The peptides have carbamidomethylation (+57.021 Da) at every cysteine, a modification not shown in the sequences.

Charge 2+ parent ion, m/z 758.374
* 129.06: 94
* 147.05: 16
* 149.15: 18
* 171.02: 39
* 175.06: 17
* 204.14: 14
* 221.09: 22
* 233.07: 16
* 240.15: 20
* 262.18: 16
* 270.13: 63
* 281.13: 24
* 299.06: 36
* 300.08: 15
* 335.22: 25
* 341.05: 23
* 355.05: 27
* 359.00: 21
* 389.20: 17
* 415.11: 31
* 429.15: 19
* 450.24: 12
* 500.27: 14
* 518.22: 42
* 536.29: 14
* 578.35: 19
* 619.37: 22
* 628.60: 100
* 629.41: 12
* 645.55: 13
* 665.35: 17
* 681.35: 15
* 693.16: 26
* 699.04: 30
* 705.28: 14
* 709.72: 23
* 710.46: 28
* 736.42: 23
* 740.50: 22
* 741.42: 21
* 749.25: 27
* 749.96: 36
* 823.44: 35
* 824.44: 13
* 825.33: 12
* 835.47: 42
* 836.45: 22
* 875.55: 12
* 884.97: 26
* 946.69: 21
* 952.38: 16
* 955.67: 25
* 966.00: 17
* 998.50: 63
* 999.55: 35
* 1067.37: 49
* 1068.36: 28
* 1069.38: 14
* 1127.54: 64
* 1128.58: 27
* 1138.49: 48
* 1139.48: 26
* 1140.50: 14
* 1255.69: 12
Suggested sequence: MEKEYGSLKDSTK
Certainty: 0.99
Could also be: n/a
PTMs: none
Share of listed intensity explained: 38%
Bonds covered: 8 of 12
Protein match: Secretogranin-3 (SCG3, Q8WXD2)
Species: Homo sapiens
What each peak is: {"y1": 147.05, "y3": 335.22, "y4": 450.24, "y5": 578.35, "y8": 835.47, "y9": 998.50, "y10": 1127.54, "y11": 1255.69, "y11²⁺": 628.60, "b3": 389.20, "b4": 518.22, "b5": 681.35, "y1-H2O": 129.06, "a2": 233.07, "p-H2O²⁺": 749.25, "y8+i": 836.45, "y9+i": 999.55, "y10+i": 1128.58}

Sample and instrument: Sampled organism(s): Homo sapiens. Conditions of this sample: material: cerebrospinal fluid; clinical group: non-pregnant. Digestion protease: trypsin. Acquisition details: instrument Orbitrap Fusion Lumos, fragmentation HCD. Fragment tolerance: 0.5 m/z.